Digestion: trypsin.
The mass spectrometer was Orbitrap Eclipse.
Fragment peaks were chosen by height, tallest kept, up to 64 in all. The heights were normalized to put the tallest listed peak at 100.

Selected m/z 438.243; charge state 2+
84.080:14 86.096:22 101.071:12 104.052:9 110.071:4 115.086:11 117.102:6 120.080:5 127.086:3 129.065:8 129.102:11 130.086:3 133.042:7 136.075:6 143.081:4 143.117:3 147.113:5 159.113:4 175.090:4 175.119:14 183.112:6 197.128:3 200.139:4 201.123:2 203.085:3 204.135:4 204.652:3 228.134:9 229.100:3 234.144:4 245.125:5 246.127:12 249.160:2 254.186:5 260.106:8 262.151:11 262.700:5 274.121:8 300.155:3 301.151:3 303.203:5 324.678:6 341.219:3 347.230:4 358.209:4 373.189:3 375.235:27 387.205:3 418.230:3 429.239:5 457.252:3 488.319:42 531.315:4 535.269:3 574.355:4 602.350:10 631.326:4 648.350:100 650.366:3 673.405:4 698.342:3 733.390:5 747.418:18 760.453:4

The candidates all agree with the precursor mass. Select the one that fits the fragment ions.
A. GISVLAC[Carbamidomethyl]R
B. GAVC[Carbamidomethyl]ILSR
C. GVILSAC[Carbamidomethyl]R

Option B: GAVC[Carbamidomethyl]ILSR.

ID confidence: 99%
Peak assignments: y5 = 648.35, y4 = 488.32, y3 = 375.24, imm L/I = 86.10, y6 = 747.42, y1 = 175.12, int(C[Carbamidomethyl]I-CO) = 246.13, a2 = 101.07, y2 = 262.15, b3 = 228.13, int(VC[Carbamidomethyl]) = 260.11, int(C[Carbamidomethyl]I) = 274.12, b2 = 129.07, imm C(cam) = 133.04, int(LS-H2O) = 183.11, y5^2+ = 324.68, y2-NH3 = 245.13, p-H2O^2+ = 429.24, y5-NH3 = 631.33, y3-NH3 = 358.21, a3 = 200.14, int(C[Carbamidomethyl]IL) = 387.21, int(VC[Carbamidomethyl]I) = 373.19, int(LS) = 201.12